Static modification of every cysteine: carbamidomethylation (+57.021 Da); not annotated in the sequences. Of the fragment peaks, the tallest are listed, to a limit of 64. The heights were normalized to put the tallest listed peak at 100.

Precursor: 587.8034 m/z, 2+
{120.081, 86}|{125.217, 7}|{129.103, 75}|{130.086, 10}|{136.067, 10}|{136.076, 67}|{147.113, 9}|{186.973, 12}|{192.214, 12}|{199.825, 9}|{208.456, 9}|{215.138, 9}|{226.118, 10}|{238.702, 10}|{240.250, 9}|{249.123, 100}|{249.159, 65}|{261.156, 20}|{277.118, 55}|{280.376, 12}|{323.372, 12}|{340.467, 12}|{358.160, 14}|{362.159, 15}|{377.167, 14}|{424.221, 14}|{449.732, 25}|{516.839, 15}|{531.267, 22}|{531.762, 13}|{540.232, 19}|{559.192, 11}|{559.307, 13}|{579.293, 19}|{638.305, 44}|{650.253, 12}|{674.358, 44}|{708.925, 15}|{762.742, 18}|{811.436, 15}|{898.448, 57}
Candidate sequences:
- IYSHHIYNK | 99%
Modified residues: none | Molecular formula: C55H79N15O14 | Precursor error: -0.7 ppm | Protein's organism: Homo sapiens | Order not shown by the fragments: none
Peak assignments:
ion	m/z
y1	147.113
y2	261.156
y3	424.221
y5	674.358
y6	811.436
y7	898.448
y7++	449.732
y8++	531.267
b5	638.305
y1-H2O	129.103
y1-NH3	130.086
a2	249.159
p-NH3++	579.293
internal-SHH	362.159
imm. Y	136.076

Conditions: Origin (species): Homo sapiens. The technique used to fragment the peptides was HCD.